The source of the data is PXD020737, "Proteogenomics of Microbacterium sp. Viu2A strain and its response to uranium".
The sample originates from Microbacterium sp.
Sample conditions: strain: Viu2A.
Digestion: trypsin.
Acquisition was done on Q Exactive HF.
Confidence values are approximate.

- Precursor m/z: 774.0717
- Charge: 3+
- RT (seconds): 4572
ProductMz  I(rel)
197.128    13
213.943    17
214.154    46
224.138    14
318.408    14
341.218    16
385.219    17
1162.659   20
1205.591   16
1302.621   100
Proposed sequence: QLVADGVVVHPGPDALQYAQDK [0.60]
Neutral mass: 2319.193 Da
Interpreted peaks: {"y12+": 1302.621, "a2+": 214.154, "y11+": 1205.591, "b3+": 341.218, "b2-H2O+": 224.138}